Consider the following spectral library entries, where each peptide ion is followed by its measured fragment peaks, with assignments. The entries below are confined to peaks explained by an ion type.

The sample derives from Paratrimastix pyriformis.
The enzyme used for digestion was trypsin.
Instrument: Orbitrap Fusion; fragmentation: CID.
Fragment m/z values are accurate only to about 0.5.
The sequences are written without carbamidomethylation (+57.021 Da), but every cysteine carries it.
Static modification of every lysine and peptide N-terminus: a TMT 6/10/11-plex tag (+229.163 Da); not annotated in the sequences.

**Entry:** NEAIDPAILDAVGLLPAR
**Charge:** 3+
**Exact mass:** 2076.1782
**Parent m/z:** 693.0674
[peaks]
peak 343.27 634 "y3"
peak 456.23 485 "y4 or y9++"
peak 527.25 255 "b3-NH3 or b8++"
peak 569.35 183 "y5"
peak 570.30 18 "y5 iso1"
peak 583.87 116 "b9++"
peak 626.29 449 "y6"
peak 627.28 51 "y6 iso1"
peak 641.12 92 "b10++"
peak 653.30 27 "y13++"
peak 657.28 48 "b4"
peak 676.83 404 "b11++"
peak 725.40 104 "y7"
peak 726.38 410 "b12++"
peak 754.92 702 "b13++"
peak 772.36 76 "b5"
peak 811.51 999 "b14++"
peak 911.60 44 "y9"
peak 940.42 57 "b7"
peak 941.42 22 "b7 iso1"
peak 1024.72 42 "y10"
peak 1053.59 84 "b8"
$$$$
Est. probability: 99%